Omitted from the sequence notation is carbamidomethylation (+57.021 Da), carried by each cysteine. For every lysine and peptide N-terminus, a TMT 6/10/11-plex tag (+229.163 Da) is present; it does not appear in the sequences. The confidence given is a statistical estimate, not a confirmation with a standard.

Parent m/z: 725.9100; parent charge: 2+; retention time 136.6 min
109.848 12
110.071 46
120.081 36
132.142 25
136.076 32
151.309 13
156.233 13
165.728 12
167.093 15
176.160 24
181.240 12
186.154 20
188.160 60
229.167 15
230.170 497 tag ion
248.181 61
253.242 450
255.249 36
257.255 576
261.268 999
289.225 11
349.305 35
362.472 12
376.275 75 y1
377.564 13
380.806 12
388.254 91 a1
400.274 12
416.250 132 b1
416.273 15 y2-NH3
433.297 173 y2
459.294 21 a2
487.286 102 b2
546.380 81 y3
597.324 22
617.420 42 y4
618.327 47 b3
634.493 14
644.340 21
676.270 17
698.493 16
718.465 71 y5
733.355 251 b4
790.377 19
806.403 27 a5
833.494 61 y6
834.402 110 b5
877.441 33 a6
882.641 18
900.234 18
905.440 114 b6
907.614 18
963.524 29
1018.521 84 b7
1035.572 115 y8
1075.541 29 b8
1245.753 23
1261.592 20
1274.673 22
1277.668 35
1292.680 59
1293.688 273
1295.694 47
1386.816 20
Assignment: WAMDTAIGK
Confidence: 99%
Molecular formula: C60[13C]8H109N13[15N]2O17S
Calculated mass: 1449.8056 Da
Cleavages seen: 8 of 8
Taxon: Mytilus galloprovincialis
Precursor neutral mass: 1449.805 Da

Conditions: The origin of the sample is Mytilus galloprovincialis. Sample conditions: run type: fraction series; material: gills; mixed conditions: control, solvent control (acetone) and TDCPP 10 µg/L at 7 and 28 days; extract: high pH reversed-phase peptide fraction; fraction: fraction 6. Protease for the digest: trypsin. The instrument was LTQ Orbitrap Elite.